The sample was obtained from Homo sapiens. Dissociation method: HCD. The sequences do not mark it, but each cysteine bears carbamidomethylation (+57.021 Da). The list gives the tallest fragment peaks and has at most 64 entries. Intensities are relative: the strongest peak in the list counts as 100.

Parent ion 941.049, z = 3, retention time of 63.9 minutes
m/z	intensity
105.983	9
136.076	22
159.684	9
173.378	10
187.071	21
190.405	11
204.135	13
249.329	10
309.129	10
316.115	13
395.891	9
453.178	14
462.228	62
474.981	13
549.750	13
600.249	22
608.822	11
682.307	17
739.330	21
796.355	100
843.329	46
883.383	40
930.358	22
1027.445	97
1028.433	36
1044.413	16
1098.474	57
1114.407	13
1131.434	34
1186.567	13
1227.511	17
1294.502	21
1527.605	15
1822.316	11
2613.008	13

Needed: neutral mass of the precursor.
Take the m/z, subtract 1.00728, multiply what remains by 3, and you get 2820.125 Da.

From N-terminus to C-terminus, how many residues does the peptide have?
34 residues.

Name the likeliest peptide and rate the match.
- HGGGSGFGGESGGSYGGGEEASGSGGGYGGGSGK [99%]

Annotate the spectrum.
y10 = 796.355, y13 = 1027.445, y6 = 462.228, y14 = 1098.474, b10 = 843.329, y11 = 883.383, b14 = 1131.434, b11 = 930.358, b7 = 600.249, imm(Y) = 136.076, y9 = 739.330, internal GE = 187.071, b15 = 1294.502, y8 = 682.307, y15 = 1227.511, b13 = 1044.413, y19 = 1527.605, b6 = 453.178, internal GEE = 316.115, y14(2+) = 549.750, y2 = 204.135, b4 = 309.129

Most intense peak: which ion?
You are looking at y10 at m/z 796.355, which corresponds to the last 10 residues (GGGYGGGSGK), charge 1+.

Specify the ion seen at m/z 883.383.
m/z 883.383, ion y11, the last 11 residues (SGGGYGGGSGK), charge 1+.

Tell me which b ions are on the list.
b4, b6, b7, b10, b11, b13, b14 and b15.